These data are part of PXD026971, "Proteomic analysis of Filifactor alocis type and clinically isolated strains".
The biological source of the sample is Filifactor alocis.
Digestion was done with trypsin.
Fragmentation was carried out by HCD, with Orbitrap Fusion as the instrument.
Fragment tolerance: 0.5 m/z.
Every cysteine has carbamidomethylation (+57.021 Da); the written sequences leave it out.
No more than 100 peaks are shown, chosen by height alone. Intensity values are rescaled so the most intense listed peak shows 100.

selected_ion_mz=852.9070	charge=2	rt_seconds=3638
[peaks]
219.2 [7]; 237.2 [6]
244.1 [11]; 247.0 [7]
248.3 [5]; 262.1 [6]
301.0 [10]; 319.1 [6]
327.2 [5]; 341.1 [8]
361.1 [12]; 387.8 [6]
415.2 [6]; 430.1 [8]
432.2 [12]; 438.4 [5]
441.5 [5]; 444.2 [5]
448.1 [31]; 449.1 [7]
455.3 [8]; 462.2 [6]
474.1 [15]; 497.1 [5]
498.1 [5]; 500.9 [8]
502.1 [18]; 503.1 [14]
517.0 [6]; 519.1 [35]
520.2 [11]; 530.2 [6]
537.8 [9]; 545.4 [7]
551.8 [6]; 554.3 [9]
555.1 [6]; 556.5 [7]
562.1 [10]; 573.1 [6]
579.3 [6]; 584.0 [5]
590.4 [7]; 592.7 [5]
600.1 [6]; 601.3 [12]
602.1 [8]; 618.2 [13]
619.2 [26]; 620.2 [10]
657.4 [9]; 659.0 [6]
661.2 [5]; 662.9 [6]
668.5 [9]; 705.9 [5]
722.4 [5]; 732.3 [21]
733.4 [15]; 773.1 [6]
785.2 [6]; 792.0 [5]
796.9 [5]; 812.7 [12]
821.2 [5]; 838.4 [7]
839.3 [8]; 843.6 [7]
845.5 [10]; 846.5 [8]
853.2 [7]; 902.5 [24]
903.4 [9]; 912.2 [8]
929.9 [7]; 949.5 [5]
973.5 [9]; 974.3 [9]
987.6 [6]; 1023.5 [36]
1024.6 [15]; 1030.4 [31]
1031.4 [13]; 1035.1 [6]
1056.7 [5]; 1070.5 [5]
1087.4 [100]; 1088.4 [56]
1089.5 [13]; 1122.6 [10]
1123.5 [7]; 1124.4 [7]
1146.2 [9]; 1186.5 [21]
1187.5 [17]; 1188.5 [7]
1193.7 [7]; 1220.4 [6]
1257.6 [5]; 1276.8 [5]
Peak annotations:
1087.4: y(12)
1088.4: y(12) M+1
519.1: b(5)
448.1: b(4)
1030.4: y(11)
619.2: y(6)
902.5: y(9)
1186.5: y(13)
732.3: y(7) or b(8)
502.1: b(5)-17
1187.5: y(13) M+1
618.2: b(6)
1031.4: y(11) M+1
244.1: y(2)
520.2: b(5) M+1
845.5: y(8)
620.2: y(6) M+1
562.1: y(5)
301.0: b(3)
903.4: y(9) M+1
973.5: y(10)
341.1: y(3)-17
430.1: b(4)-18
449.1: b(4) M+1
600.1: b(6)-18
785.2: b(9)-18
1257.6: y(14)
1070.5: y(12)-17
Plausible peptides:
1. DANM[+15.9949]AVGGAGILGGM[+15.9949]NPK	99%
PTMs: oxidation on M4 and oxidation on M15
Bonds covered: 11 of 17
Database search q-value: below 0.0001
Order not fixed by the main ion series: D1-N3, G14-N16, P17-K18